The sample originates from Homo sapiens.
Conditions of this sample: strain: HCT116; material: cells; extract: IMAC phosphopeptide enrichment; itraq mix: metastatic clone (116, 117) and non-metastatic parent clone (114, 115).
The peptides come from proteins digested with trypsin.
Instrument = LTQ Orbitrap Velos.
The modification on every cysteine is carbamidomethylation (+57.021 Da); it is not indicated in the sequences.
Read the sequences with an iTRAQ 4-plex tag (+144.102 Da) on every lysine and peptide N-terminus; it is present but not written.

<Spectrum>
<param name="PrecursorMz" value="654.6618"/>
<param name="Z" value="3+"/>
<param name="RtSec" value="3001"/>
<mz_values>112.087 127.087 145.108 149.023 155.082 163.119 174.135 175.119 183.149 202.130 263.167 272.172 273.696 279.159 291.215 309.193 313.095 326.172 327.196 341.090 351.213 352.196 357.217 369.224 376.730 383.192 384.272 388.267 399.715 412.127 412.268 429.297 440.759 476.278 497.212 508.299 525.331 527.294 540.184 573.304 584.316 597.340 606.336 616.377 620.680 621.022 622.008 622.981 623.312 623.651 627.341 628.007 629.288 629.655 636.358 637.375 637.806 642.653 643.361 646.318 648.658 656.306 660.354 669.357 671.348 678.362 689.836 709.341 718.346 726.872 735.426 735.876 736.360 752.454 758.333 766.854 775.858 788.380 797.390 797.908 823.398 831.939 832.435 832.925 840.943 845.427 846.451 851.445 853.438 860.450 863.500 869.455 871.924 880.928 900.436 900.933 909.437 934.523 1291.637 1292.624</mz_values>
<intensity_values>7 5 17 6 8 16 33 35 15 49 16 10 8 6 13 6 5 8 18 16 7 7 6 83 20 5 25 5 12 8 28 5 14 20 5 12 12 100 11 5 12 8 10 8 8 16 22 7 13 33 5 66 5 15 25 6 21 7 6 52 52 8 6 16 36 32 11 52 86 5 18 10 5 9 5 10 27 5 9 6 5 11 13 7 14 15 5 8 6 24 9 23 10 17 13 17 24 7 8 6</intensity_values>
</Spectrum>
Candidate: GPLDGS(ph)PYAQVQRPPR (prob. 0.60); else GPLDGSPY(ph)AQVQRPPR (prob. 0.40)
Positional isomers that this scan does not fully resolve.
Source protein: Tensin-2 (TNS2, Q63HR2)
Position in protein: 476-491
Taxon: Homo sapiens
Fragment ions (best match): [(175.12, "y1"), (272.17, "y2"), (369.22, "y3"), (525.33, "y4"), (263.17, "y4++"), (327.20, "y5++"), (752.45, "y6"), (376.73, "y6++"), (440.76, "y7++"), (476.28, "y8++"), (606.34, "y10++"), (689.84, "y11++"), (718.35, "y12++"), (775.86, "y13++"), (880.93, "y15++"), (202.13, "b1"), (412.27, "b3"), (527.29, "b4"), (584.32, "b5"), (351.21, "y3-H2O"), (352.20, "y3-NH3"), (508.30, "y4-NH3"), (636.36, "y5-NH3"), (735.43, "y6-NH3"), (934.52, "y8-NH3"), (669.36, "y12-H3PO4++"), (709.34, "y12-H2O++"), (726.87, "y13-H3PO4++"), (766.85, "y13-H2O++"), (823.40, "y14-H2O++"), (831.94, "y15-H3PO4++"), (871.92, "y15-H2O++"), (788.38, "b13-H2O++"), (174.14, "a1"), (384.27, "a3"), (622.01, "p-H3PO4+++"), (648.66, "p-H2O+++"), (326.17, "int. PLD"), (383.19, "int. PLDG"), (112.09, "Imm-R-NH3"), (145.11, "tag ion"), (832.44, "y15-H3PO4++ isotope"), (832.93, "y15-H3PO4++ 2nd isotope")]